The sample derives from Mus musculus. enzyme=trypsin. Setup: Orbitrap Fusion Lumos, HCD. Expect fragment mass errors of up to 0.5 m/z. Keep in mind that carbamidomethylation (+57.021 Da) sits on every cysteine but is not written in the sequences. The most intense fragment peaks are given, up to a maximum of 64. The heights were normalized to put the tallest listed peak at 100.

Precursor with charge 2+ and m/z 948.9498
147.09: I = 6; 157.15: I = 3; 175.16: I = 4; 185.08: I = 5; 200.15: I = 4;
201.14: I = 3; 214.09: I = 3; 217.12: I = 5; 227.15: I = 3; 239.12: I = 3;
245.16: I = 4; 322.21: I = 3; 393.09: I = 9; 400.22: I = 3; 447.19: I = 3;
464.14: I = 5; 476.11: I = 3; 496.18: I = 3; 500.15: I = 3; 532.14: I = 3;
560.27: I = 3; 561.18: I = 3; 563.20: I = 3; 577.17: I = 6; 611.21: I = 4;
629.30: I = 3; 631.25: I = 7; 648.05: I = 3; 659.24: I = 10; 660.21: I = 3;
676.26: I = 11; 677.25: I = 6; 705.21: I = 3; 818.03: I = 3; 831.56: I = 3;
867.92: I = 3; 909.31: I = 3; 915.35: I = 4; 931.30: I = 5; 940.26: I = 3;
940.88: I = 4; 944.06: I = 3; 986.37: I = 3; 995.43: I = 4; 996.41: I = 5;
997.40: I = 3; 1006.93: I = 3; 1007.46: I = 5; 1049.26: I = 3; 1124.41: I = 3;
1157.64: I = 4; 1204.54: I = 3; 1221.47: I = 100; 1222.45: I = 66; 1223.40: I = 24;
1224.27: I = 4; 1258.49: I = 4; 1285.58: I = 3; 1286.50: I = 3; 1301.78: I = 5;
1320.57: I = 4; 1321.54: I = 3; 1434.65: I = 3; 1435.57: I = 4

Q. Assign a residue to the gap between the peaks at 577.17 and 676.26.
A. It works out to 99.09, which fits valine (V) (residue mass 99.07).

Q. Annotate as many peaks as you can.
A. 175.16 is y1 +R, 322.21 is y2 +F, 393.09 is y3 +A, 995.43 is y8, 1124.41 is y9 +E, 1221.47 is y10 +P, 611.21 is y10++, 1320.57 is y11 +V, 1434.65 is y12 +N, 185.08 is b2 +AL, 577.17 is b5 +YDN, 676.26 is b6 +V, 1204.54 is y10-NH3, 560.27 is b5-NH3, 659.24 is b6-NH3, 660.21 is b6-NH3 M+1, 677.25 is b6 M+1, 1222.45 is y10 M+1, 1321.54 is y11 M+1

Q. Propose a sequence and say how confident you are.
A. ALYDNVPECAEELAFR
Certainty: 90%

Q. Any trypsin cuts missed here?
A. None.

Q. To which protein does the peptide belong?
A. Enhancer of filamentation 1 (Nedd9, O35177), residues 10 to 25.